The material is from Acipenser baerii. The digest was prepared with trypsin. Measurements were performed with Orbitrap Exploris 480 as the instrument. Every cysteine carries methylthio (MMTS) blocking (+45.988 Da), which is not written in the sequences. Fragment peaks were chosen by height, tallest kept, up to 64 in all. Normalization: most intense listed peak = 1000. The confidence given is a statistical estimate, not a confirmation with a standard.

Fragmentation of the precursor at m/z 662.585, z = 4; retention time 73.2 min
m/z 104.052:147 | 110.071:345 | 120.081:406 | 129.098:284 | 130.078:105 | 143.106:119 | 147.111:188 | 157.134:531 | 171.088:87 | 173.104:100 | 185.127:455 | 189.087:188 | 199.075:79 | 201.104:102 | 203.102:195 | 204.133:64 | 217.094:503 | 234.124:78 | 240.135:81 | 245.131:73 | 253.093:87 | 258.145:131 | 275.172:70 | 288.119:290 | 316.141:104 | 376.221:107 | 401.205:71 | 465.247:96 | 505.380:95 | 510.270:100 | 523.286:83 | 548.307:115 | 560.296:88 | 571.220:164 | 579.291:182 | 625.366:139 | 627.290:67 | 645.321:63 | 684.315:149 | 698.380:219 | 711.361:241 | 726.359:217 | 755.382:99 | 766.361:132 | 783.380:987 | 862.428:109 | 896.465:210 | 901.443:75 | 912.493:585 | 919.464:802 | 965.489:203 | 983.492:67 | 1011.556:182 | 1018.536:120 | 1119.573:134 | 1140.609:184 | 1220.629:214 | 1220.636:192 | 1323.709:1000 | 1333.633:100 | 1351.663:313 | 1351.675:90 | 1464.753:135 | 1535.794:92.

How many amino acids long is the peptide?
The peptide has 24 residues.

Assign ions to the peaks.
ion	m/z
y1 +K	147.111
y2 +Q	275.172
y3 +T	376.221
y5 +TA	548.307
y8 +HAY	919.464
y9 +V	1018.536
y10 +T	1119.573
y10^2	560.296
y11 +T	1220.629
y12 +M	1351.663
y13 +L	1464.753
y14 +A	1535.794
b4	465.247
b5 +N	579.291
b6 +F	726.359
b7 +G	783.380
b8 +I	896.465
b9 +S	983.492
y2-NH3	258.145
b7-NH3	766.361
b9-H2O	965.489
a7	755.382
internal-TT	203.102
internal-LM	245.131
internal-HD	253.093
internal-SEA	288.119
internal-ISEA	401.205
M immonium	104.052
H immonium	110.071
F immonium	120.081

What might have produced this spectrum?
VIHDNFGISEALMTTVHAYTATQK
Assignment confidence: 99%

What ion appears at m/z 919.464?
At m/z 919.464 the ion is y8, which denotes the last 8 residues (HAYTATQK), charge 1+.